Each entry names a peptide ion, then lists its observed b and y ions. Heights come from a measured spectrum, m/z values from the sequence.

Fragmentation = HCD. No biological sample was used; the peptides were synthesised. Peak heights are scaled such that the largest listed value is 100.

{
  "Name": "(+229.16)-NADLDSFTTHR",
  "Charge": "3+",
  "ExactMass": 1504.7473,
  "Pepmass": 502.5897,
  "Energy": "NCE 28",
  "peaks": [[156.593,2,"y2^2"],[175.119,15,"y1"],[207.116,12,"y3^2"],[257.640,9,"y4^2"],[312.178,11,"y2"],[331.174,14,"y5^2"],[344.213,5,"b1"],[374.690,22,"y6^2"],[413.226,35,"y3"],[415.250,15,"b2"],[432.204,9,"y7^2"],[488.746,6,"y8^2"],[514.273,87,"y4"],[530.277,100,"b3"],[643.361,31,"b4"],[661.342,28,"y5"],[748.374,31,"y6"],[758.388,48,"b5"],[845.420,31,"b6"],[863.401,16,"y7"],[992.489,3,"b7"]]
}

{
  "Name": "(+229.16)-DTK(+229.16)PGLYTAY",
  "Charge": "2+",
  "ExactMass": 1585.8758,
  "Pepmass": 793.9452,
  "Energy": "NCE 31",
  "peaks": [[182.081,5,"y1"],[253.118,4,"y2"],[345.197,15,"b1"],[354.166,1,"y3"],[446.245,5,"b2"],[479.292,12,"b5^2"],[517.229,1,"y4"],[535.834,44,"b6^2"],[617.366,79,"b7^2"],[667.890,100,"b8^2"],[703.408,80,"b9^2"],[784.388,18,"y7"],[803.503,25,"b3"],[957.577,3,"b5"],[1070.661,9,"b6"],[1141.646,5,"y8"],[1233.724,7,"b7"],[1242.693,10,"y9"],[1334.772,1,"b8"]]
}

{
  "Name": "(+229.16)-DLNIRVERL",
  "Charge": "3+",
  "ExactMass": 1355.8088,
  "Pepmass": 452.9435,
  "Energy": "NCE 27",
  "peaks": [[132.102,12,"y1"],[288.203,25,"y2"],[345.197,100,"b1"],[417.246,25,"y3"],[421.258,38,"b5^2"],[450.275,50,"y7^2"],[458.281,50,"b2"],[506.817,100,"y8^2"],[516.314,75,"y4"],[535.314,50,"b7^2"],[572.324,88,"b3"],[685.408,12,"b4"]]
}

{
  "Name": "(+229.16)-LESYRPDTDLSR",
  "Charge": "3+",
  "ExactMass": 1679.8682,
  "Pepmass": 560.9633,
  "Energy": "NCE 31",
  "peaks": [[175.119,15,"y1"],[375.235,38,"y3"],[402.198,8,"y7^2"],[439.750,31,"b5^2"],[472.297,15,"b2"],[545.790,54,"b7^2"],[559.329,15,"b3"],[591.310,31,"y5"],[605.297,15,"y10^2"],[653.827,100,"b9^2"],[710.370,15,"b10^2"],[753.885,23,"b11^2"],[803.389,31,"y7"]]
}

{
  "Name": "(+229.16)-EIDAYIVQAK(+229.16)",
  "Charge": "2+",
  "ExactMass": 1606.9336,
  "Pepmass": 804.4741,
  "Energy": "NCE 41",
  "peaks": [[359.213,70,"b1"],[376.276,34,"y1"],[447.313,26,"y2"],[472.297,18,"b2"],[575.371,21,"y3"],[587.324,100,"b3"],[658.361,65,"b4"],[674.440,22,"y4"],[787.524,8,"y5"],[821.424,70,"b5"],[934.508,29,"b6"],[950.587,7,"y6"],[1021.624,5,"y7"],[1033.577,10,"b7"],[1161.635,5,"b8"]]
}

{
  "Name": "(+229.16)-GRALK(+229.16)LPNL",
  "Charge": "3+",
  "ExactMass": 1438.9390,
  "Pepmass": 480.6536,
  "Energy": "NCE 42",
  "peaks": [[132.102,12,"y1"],[222.150,20,"b2^2"],[246.145,27,"y2"],[257.669,5,"b3^2"],[287.192,8,"b1"],[314.211,2,"b4^2"],[343.198,52,"y3"],[407.273,2,"y5^2"],[443.293,100,"b2"],[492.840,15,"b5^2"],[499.334,10,"y7^2"],[597.908,5,"b7^2"],[627.414,27,"b4"],[654.929,5,"b8^2"],[813.540,12,"y5"],[926.624,5,"y6"]]
}